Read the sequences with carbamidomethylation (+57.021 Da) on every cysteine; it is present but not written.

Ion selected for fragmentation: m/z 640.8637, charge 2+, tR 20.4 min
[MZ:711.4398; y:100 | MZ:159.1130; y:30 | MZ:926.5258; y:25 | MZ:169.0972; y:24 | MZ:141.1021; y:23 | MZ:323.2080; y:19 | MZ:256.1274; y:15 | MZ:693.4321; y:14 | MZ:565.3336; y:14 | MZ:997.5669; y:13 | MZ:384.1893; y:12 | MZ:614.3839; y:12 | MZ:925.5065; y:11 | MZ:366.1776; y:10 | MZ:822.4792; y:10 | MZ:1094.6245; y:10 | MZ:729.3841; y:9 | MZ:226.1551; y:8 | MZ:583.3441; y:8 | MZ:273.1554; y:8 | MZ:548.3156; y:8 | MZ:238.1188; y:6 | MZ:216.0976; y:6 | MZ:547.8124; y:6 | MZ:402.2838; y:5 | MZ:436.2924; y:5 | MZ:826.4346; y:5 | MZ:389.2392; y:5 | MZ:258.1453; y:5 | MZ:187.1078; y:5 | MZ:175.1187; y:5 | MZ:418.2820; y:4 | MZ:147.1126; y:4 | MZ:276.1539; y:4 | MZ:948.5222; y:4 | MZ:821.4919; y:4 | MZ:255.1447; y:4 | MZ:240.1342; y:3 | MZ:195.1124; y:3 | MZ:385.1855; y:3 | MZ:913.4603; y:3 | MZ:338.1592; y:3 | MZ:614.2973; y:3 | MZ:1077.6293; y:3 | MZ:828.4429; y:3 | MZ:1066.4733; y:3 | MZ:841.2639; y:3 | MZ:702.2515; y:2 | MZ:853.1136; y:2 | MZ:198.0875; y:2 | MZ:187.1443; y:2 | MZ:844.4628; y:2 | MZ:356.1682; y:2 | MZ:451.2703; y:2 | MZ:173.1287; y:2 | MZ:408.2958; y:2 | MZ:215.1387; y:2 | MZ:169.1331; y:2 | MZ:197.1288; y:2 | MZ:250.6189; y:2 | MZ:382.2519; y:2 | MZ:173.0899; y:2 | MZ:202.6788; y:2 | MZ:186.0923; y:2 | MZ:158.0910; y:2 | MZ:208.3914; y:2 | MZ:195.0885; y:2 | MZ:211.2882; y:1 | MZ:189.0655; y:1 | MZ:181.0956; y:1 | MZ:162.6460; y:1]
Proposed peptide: SVPASQPPKLEK, 99%
PTMs: none
Bonds covered: 8 of 11
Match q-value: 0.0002
Protein match: Citrate/oxoglutarate carrier protein (MMYC01_206914, A0A175VWU0)
Residues: 7-18
Taxon: Madurella mycetomatis
Measured neutral mass: 1279.713 Da
Order not shown by the fragments: S1-V2, S5-Q6, P8-K9
Matched peaks:
m/z 147.1126: y1
m/z 276.1539: y2
m/z 389.2392: y3
m/z 614.3839: y5
m/z 711.4398: y6
m/z 926.5258: y8
m/z 997.5669: y9
m/z 1094.6245: y10
m/z 547.8124: y10 2+
m/z 187.1078: b2
m/z 258.1453: y2-H2O
m/z 693.4321: y6-H2O
m/z 821.4919: y7-H2O
m/z 822.4792: y7-NH3
m/z 169.0972: b2-H2O
m/z 159.1130: a2
m/z 169.1331: int(VP-CO)
m/z 195.1124: int(PP)
m/z 197.1288: int(VP)
m/z 198.0875: int(SQ-H2O)
m/z 216.0976: int(SQ)
m/z 226.1551: int(PK)
m/z 238.1188: int(PAS-H2O)
m/z 256.1274: int(PAS)
m/z 323.2080: int(PPK)
m/z 384.1893: int(PASQ)
m/z 436.2924: int(PPKL)
m/z 565.3336: int(PPKLE)
m/z 548.3156: y10 2+ iso1

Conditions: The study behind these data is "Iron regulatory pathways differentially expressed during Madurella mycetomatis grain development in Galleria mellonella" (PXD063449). Organism: Madurella mycetomatis. Recorded for this sample: strain: MM55; material: mycelia; treatment: iron limitation; time: 7 days; medium: iron-deplete yeast nitrogen base with glucose and glutamine, pH 6.5; extract: SDS lysate, FASP tryptic digest. The proteins were cleaved with trypsin. Instrument: Q Exactive (fragmentation by HCD).